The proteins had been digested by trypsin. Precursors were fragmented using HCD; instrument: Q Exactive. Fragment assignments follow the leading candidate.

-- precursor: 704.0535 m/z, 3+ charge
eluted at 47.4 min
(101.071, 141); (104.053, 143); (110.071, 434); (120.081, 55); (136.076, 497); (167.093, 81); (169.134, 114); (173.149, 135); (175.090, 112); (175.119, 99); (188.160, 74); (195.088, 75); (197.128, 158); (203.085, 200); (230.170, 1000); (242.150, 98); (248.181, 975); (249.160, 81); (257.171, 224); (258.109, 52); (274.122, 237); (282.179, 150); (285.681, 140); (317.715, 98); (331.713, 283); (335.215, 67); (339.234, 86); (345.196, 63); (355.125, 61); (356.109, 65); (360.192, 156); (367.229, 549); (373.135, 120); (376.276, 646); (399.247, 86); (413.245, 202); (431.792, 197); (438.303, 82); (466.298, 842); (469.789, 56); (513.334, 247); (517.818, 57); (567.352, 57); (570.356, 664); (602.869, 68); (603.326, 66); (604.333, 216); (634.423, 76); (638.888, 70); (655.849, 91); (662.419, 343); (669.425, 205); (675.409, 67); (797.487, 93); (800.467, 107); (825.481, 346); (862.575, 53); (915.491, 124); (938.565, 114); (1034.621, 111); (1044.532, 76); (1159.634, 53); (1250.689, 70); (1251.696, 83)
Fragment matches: 376.276: y1, 513.334: y2, 257.171: y2^2+, 570.356: y3, 285.681: y3^2+, 669.425: y4, 335.215: y4^2+, 800.467: y5, 915.491: y6, 1044.532: y7, 367.229: b1, 466.298: b2, 282.179: b3^2+, 662.419: b4, 331.713: b4^2+, 825.481: b5, 413.245: b5^2+, 938.565: b6, 469.789: b6^2+, 655.849: b9^2+, 339.234: a1, 438.303: a2, 634.423: a4, 797.487: a5, 167.093: internal-GH-CO, 169.134: internal-VP-CO, 195.088: internal-GH, 197.128: internal-VP, 242.150: internal-IQ, 258.109: internal-QE, 355.125: internal-QED-H2O, 360.192: internal-PVY, 373.135: internal-QED, 101.071: Imm-Q, 104.053: Imm-M, 110.071: Imm-H, 136.076: Imm-Y, 230.170: whole tag
Match: [+229.1629]-HVPVYIQEDMVGHK[+229.1629]
Chance of being right: 99%
Molecular formula: C90[13C]8H154N22[15N]2O25S | Theoretical neutral mass: 2109.1447 Da | Share of listed intensity explained: 72% | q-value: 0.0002 | Measured neutral mass: 2109.139 Da | Order not shown by the fragments: none